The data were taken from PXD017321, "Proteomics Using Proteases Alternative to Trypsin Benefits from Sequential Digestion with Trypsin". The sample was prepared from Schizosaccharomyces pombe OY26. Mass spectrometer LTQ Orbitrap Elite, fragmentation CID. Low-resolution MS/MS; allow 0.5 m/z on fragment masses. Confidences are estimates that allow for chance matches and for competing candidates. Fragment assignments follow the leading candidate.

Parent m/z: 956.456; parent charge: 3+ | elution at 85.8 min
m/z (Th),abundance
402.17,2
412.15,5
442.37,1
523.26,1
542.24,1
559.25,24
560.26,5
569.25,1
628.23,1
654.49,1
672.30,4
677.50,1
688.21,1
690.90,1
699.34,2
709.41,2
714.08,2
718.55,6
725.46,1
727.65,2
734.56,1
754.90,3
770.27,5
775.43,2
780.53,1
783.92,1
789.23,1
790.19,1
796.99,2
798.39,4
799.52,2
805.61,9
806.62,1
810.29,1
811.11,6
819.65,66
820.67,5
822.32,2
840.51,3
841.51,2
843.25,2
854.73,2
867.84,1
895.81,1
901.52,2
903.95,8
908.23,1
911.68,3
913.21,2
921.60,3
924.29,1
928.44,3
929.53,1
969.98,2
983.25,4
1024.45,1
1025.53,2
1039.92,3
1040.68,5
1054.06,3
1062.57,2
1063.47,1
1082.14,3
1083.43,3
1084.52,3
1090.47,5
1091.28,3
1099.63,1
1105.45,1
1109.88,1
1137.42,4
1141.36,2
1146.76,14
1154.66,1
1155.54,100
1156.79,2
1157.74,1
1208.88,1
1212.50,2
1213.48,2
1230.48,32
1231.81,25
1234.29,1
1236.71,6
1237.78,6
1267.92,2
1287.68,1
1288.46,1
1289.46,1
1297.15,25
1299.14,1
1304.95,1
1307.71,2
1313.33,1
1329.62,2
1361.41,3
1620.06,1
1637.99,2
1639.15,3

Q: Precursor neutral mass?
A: Using (m/z − 1.00728) × 3, the mass is 2866.346 Da.

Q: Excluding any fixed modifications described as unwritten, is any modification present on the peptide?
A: No, none.

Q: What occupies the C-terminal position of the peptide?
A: Glutamate, E.

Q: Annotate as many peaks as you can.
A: 559.25: y5 | 560.26: y5 isotope | 819.65: b15++ | 840.51: b8 | 841.51: b8 isotope | 1039.92: b20++ | 1090.47: b21++ | 1155.54: b22++ | 1230.48: y12 | 1231.81: b24++

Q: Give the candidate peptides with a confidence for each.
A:
  SDKAPDLIELNRDAVPASADTEPGEQE (99%)